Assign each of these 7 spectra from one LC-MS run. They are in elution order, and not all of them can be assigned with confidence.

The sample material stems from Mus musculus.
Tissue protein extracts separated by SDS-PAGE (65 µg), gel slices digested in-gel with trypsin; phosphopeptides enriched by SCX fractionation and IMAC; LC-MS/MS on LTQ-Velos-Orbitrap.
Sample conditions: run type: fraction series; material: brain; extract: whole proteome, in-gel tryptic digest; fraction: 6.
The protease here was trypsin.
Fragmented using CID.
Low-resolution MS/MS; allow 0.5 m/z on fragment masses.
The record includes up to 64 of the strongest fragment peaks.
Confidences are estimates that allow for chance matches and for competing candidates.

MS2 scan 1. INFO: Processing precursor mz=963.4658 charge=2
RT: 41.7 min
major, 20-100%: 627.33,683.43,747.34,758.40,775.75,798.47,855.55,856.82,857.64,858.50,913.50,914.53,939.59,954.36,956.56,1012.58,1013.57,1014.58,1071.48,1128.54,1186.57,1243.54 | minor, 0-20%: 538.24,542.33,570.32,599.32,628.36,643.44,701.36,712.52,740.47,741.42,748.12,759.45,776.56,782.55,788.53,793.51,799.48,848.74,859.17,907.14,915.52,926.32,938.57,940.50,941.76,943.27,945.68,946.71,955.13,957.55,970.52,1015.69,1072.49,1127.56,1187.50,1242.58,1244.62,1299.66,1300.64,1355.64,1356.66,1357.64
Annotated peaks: no ion series assigned
Candidates, best first: no confident match

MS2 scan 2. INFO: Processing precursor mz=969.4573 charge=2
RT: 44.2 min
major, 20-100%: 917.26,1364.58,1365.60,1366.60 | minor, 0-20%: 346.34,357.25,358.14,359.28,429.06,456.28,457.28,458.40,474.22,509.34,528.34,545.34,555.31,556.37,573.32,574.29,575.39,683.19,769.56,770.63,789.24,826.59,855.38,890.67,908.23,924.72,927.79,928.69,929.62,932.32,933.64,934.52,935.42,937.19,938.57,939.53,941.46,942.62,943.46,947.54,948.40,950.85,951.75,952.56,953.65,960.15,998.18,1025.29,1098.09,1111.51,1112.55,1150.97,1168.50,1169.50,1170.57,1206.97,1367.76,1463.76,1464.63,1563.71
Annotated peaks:
y4: 509.34
y9: 1111.51
y10 +G: 1168.50
y12 +PV: 1364.58
y12^2: 683.19
y13 +V: 1463.76
y15^2 +M(+15.99)V: 855.38
b4: 474.22
b5 +V: 573.32
b7 +PV: 769.56
b8 +G: 826.59
b3-18: 357.25
b3-17: 358.14
b4-18: 456.28
b4-17: 457.28
b5-18: 555.31
a5: 545.34
b5-17 or y9^2: 556.37
p-18^2: 960.15
b3-17 13C: 359.28
b4-17 13C: 458.40
b5 13C: 574.29
y10 13C: 1169.50
y12 13C: 1365.60
y13 13C: 1464.63
Candidates, best first:
- QVM(+15.99)VVPVGPTC(+57.02)DEYAQK selected as M+1: favoured, 70%

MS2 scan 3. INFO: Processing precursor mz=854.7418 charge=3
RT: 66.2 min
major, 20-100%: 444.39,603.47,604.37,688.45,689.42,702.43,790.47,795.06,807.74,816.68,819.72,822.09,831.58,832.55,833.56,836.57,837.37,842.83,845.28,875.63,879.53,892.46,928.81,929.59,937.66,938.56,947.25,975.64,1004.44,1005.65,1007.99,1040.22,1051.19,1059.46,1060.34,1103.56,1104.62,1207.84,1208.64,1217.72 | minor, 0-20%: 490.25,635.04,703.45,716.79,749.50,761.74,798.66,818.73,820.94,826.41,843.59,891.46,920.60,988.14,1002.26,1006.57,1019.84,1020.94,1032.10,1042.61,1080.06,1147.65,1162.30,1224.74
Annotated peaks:
y4: 444.39
y6 +PF: 688.45
y10: 1147.65
y14^2: 842.83
y20^2: 1217.72
b6: 749.50
b10^2: 635.04
b20^2: 1208.64
y9-18: 1042.61
b9-18: 1103.56
b13^2 or y7: 816.68
b17^2 or y9: 1060.34
y6 13C: 689.42
b9-18 13C: 1104.62
Candidates, best first:
- KQSLYEEENFFSEN(+0.98)QPFPSLK: uncertain, 60%
- KQSLYEEEN(+0.98)FFSENQPFPSLK: outside chance, 15%
- KQSLYEEENFFSENQ(+0.98)PFPSLK: outside chance, 10%
- KQ(+0.98)SLYEEENFFSENQPFPSLK: outside chance, 5%
These differ only in where the modification sits.

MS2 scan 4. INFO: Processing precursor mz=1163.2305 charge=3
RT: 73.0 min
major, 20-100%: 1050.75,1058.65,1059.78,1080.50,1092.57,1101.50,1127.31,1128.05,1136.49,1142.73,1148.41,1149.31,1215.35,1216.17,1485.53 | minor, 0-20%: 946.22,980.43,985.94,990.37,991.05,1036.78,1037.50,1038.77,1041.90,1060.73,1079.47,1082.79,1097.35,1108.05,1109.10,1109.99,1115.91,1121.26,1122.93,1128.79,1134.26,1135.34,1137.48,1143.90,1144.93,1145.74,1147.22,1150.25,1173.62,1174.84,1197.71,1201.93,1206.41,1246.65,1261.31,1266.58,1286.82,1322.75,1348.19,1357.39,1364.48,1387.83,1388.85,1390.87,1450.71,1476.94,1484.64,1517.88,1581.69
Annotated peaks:
y10: 1058.65
y11 +D: 1173.62
y12 +L: 1286.82
y23^2: 1261.31
b17^2: 985.94
b18^2 +E: 1050.75
b21^2 +TLD: 1215.35
y13 or y25^2: 1387.83
y10 13C: 1059.78
Candidates, best first:
- YLELPPRPSPESSESDWETLDPSVLEDASLK selected as M+1: probable, 90%

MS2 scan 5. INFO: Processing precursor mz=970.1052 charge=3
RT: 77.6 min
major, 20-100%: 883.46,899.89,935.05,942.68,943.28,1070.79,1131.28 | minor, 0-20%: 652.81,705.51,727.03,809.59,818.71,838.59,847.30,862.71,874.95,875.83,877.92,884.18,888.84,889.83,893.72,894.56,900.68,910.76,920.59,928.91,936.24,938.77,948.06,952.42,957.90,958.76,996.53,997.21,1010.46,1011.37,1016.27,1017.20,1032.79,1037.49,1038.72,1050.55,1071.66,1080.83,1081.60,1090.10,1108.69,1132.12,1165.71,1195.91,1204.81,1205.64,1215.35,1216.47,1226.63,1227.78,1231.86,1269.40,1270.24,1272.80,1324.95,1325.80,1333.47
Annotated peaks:
y12^2: 727.03
y17^2: 1016.27
y18^2 +E: 1080.83
y19^2 +T: 1131.28
y20^2 +F: 1204.81
y21^2 +E: 1269.40
b8: 1037.49
Candidates, best first:
- LEQEFTEC(+57.02)FSAIVEGDSFEEIYHK selected as M+1: uncertain, 55%
- LEQ(+0.98)EFTEC(+57.02)FSAIVEGDSFEEIYHK: outside chance, 10%
Either deamidation, or the instrument picked a heavier isotope.

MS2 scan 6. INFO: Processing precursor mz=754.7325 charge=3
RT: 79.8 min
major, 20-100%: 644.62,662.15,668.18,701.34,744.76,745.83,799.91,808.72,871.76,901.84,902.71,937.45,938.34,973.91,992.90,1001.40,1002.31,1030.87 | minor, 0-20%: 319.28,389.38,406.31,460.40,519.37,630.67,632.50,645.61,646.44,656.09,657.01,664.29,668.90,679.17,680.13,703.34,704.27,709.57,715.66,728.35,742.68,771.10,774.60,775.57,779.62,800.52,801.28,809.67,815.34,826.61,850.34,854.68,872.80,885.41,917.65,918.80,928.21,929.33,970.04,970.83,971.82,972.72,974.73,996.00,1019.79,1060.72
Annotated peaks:
y11^2: 644.62
y13^2 +SL: 744.76
y14^2 +Q(+0.98): 808.72
y15^2 +W: 901.84
y16^2 +A: 937.45
y17^2 +Q: 1001.40
y17^3: 668.18
b3 +FIQ: 389.38
b4 +A: 460.40
b5 +W: 646.44
b12^2: 703.34
Candidates, best first:
- FIQAWQ(+0.98)SLPEFGITHFIAR: favoured, 80%

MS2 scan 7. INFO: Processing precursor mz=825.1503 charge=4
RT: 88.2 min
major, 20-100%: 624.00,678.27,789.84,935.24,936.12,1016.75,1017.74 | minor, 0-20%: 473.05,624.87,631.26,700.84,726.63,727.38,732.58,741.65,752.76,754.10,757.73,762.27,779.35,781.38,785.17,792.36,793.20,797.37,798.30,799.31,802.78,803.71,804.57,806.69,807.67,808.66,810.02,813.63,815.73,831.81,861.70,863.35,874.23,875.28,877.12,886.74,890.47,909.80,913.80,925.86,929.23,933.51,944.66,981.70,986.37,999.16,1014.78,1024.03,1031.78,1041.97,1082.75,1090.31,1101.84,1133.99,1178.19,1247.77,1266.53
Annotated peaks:
y16^2: 935.24
y16^3: 624.00
y17^2 +Y: 1016.75
y18^2 +F: 1090.31
y19^2 +S: 1133.99
b6: 732.58
b8 +VI: 944.66
b11-18: 1247.77
y14-18^2 or b7-18: 813.63
Candidates, best first:
- VQLLDYVISSFYPEIQ(+0.98)AAHTC(+57.02)DTDNIQR: outside chance, 35%
- VQLLDYVISSFYPEIQAAHTC(+57.02)DTDN(+0.98)IQR: outside chance, 30%
- VQLLDYVISSFYPEIQAAHTC(+57.02)DTDNIQ(+0.98)R: outside chance, 10%
- VQLLDYVISSFYPEIQAAHTC(+57.02)DTDNIQR selected as M+1: outside chance, 10%